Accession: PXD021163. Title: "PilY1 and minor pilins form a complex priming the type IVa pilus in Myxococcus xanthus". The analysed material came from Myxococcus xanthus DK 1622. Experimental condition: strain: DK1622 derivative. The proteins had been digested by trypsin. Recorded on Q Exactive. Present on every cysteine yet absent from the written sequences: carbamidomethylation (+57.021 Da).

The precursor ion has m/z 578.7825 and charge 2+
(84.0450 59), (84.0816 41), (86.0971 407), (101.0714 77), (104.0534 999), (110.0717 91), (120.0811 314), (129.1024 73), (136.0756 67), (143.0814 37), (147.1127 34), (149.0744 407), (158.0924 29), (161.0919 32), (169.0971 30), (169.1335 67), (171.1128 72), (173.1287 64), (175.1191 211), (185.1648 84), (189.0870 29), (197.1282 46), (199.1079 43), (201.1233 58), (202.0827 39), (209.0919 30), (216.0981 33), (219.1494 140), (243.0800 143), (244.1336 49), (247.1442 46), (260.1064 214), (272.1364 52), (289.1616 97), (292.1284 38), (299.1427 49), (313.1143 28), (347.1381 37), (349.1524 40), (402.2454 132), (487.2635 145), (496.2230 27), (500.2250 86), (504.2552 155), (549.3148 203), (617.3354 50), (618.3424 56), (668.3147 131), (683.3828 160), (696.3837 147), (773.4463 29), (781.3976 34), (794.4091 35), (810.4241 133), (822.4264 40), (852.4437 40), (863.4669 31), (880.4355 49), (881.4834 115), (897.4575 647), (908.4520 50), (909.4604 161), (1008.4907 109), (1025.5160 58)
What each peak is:
- 104.05: immonium M
- 897.46: y7
- 86.10: immonium L/I
- 120.08: immonium F
- 260.11: b2
- 175.12: y1
- 549.31: y4
- 504.26: y8-H2O^2+
- 696.38: y5
- 243.08: b2-NH3
- 810.42: y6
- 402.25: y3
- 1008.49: y8-NH3
- 289.16: y2
- 101.07: immonium Q
- 84.05: immonium Q-NH3
- 1025.52: y8
- 272.14: y2-NH3
- 880.44: y7-NH3
- 349.15: int. SNF
- 202.08: int. SN
- 347.14: b3
- 216.10: int. QS
- 158.09: y1-NH3
Sequence: MQSNFFLNR
Estimated probability: 99%
Modified residues: none | Elemental formula: C51H77N15O14S | Precursor mass error: +0.8 ppm | Explained intensity: 61% | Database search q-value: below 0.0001 | Protein: TadE-like domain-containing protein (MXAN_1146, Q1DD67) | Protein positions: 232-240 | Taxon: Myxococcus xanthus | Order not fixed by the main ion series: none